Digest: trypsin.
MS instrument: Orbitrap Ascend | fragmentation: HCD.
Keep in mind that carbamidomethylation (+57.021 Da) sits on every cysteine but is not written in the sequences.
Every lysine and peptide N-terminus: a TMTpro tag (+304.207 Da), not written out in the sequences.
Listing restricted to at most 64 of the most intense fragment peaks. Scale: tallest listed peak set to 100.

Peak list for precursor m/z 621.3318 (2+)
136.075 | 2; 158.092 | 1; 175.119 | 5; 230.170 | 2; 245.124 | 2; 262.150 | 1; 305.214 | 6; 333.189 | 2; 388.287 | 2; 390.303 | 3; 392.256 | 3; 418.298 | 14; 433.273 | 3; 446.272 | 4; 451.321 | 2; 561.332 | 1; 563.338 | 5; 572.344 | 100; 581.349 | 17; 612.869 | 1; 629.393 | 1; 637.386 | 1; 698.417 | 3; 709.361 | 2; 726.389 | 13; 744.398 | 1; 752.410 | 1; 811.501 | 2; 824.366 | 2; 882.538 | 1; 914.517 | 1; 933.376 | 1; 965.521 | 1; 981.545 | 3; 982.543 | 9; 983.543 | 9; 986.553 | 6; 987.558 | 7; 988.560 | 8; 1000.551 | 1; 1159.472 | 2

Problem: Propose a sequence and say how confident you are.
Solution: LPNS(+79.97)IASR (firm)

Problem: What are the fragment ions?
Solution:
mz,ion
158.092,y1-NH3
175.119,y1
245.124,y2-NH3
262.150,y2
305.214,cleaved tag
333.189,y3
390.303,a1
418.298,b1
446.272,y4
572.344,parent-H3PO4++
629.393,b3
698.417,b4-H3PO4
726.389,y7-H3PO4
811.501,b5-H3PO4
824.366,y7
882.538,b6-H3PO4

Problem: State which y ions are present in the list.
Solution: y1, y2, y3, y4 and y7.

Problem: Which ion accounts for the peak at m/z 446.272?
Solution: Identity of m/z 446.272: y4 - the last 4 residues (IASR), charge 1+.